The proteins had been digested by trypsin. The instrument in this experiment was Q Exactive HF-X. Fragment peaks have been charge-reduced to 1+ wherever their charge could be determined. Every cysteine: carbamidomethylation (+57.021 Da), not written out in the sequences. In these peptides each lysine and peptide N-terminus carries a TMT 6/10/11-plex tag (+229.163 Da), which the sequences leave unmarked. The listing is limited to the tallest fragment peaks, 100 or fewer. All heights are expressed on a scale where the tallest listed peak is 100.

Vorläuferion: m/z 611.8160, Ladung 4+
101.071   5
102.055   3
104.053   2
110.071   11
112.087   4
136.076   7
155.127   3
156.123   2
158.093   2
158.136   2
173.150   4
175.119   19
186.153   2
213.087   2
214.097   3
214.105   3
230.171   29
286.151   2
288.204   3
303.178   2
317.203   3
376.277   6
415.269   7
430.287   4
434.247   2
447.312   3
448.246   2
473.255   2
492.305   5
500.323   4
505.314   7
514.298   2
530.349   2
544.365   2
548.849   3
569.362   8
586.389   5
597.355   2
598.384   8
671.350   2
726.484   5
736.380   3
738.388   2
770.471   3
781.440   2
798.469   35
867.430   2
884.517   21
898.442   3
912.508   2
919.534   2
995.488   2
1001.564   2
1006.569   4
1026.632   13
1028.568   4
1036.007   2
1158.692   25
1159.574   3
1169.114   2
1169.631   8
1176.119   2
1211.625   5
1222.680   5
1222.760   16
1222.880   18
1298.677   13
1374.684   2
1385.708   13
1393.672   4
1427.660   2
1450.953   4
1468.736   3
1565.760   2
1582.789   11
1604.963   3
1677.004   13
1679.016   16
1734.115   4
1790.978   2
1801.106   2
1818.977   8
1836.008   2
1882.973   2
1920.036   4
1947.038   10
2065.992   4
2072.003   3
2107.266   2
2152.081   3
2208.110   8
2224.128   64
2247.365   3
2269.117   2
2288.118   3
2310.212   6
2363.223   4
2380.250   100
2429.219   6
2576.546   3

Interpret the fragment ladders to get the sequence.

The neutral mass of the precursor (m/z 611.8160, 4+) is 2443.235 Da.

The y series is read from the C-terminus and starts from water plus a proton (19.018):
y1 175.119: +156.101 = R
y2 303.178: +128.059 = Q
y(n) 919.534: +616.356 = an unassigned stretch
y(n) 1006.569: +87.035 = S
y(n) 1169.631: +163.062 = Y
y(n) 1298.677: +129.046 = E
y(n) 1385.708: +87.031 = S
Delta (MH+ - last y): 1058.53 = an unassigned stretch

b-ion series, N-terminus onward, starting at 1.007 (a proton):
b1 317.203: +316.196 = S with the terminal +229.16
b2 430.287: +113.084 = L/I
b3 586.389: +156.102 = R
b5 798.469: +212.080 = a gap (could be D + P, in either order)
b6 912.508: +114.039 = N
b(n) 1882.973: +970.465 = an unassigned stretch

Given the precursor mass, the b ion at 912.508 and the y ion at 1385.708 break bonds that are 147.03 apart: M(+15.99)
Given the precursor mass, the b ion at 1882.973 and the y ion at 919.534 break bonds that are 357.26 apart: K(+229.16)
Given the precursor mass, the b ion at 1882.973 and the y ion at 303.178 break bonds that are 259.10 apart: a gap (could be C(+57.02) + V, or M + Q, in either order)

Sequence with mass gaps: SLR[212.080 Da]NM[Oxidation]SEYSK[259.10 Da]QR. I and L are not distinguished.

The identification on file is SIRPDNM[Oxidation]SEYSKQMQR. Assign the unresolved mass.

212.080: PD, 212.080 by calculation
259.10: QM, 259.099 by calculation
Its calculated mass is 2443.235 Da, and the precursor gives 2443.235.

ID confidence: 0.99
Fragment assignments:
  798.469 b5
  230.171 intact tag
  884.517 a6
  175.119 y1
  1385.708 y9
  1298.677 y8
  1582.789 y11-CH4SO
  1947.038 b13-CH4SO
  1169.631 y7
  1818.977 b12-CH4SO
  569.362 b3-NH3
  136.076 imm Y
  1211.625 b9-CH4SO
  586.389 b3
  101.071 imm Q
  430.287 b2
  1006.569 y6
  112.087 imm R-NH3
  102.055 imm E
  770.471 a5
  317.203 b1
  1468.736 y10-CH4SO
  1882.973 b12
  158.093 y1-NH3
  303.178 y2
  919.534 y5
  912.508 b6
  781.440 b5-NH3
  448.246 b6-NH3++
  1374.684 b10-CH4SO
  104.053 imm M
  286.151 y2-NH3